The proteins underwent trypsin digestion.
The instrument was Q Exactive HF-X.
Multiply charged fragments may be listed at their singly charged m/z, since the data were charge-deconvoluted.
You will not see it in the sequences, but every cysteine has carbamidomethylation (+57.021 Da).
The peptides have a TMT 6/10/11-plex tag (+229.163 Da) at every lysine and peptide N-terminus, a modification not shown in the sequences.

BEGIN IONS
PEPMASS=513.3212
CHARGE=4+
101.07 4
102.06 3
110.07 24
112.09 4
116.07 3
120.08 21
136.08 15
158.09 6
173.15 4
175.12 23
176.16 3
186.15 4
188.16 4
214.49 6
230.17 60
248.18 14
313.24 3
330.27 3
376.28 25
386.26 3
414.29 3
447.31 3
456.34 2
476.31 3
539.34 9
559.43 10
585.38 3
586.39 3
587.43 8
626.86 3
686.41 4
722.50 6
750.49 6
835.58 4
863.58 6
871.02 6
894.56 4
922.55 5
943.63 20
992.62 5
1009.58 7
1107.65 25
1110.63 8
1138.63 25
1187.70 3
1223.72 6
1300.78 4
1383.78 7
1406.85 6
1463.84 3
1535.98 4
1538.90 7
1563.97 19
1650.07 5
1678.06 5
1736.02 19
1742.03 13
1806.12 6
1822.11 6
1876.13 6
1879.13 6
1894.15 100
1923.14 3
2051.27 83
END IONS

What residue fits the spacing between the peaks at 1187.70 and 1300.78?
Subtraction gives 113.08, which matches the residue mass of leucine or isoleucine (L/I) (113.08).

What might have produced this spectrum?
1. KYLEDVKLQAR | 0.99

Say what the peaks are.
230.17 whole tag, 1107.65 b5, 175.12 y1, 943.63 y6, 1563.97 b7, 136.08 imm(Y), 559.43 a1, 587.43 b1, 158.09 y1-NH3, 750.49 b2, 863.58 b3, 722.50 a2, 992.62 b4, 1535.98 a7, 101.07 imm(Q), 112.09 imm(R-NH3), 1300.78 y9, 835.58 a3, 894.56 b9-NH3^2, 1463.84 y10, 1187.70 y8, 102.06 imm(E)